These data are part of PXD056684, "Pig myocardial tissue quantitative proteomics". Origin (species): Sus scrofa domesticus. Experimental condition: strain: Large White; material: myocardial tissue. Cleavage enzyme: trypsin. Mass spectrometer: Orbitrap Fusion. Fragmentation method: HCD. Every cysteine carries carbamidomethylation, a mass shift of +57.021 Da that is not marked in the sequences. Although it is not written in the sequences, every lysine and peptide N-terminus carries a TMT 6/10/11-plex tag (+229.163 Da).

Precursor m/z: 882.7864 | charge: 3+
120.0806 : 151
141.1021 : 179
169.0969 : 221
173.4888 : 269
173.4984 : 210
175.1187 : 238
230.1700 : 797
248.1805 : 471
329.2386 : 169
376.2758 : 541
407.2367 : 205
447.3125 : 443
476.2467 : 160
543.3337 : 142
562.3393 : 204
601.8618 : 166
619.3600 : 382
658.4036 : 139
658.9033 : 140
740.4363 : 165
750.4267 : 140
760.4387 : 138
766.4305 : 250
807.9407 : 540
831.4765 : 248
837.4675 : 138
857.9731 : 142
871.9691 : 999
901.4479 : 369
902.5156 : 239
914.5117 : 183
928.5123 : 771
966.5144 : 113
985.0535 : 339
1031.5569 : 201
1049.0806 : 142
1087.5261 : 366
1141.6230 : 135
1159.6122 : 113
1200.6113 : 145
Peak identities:
175.1187 y1
901.4479 y8
1087.5261 y9
1200.6113 y10
760.4387 b5
831.4765 b6
902.5156 b7
1031.5569 b8
1159.6122 b9
230.1700 whole tag
Ranking:
1. TLQSTAAEQMGVIWGQVQGQER - 90%
Modifications: only the fixed ones; Chemical formula: C110[13C]4H185N32[15N]O37S; Calculated mass: 2645.3434 Da; Precursor mass error: -2.3 ppm; Matched intensity: 26%; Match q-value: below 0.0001; Measured neutral mass: 2645.337 Da; Stretches of unproven order: T1-T5, M10-V12, G15-E21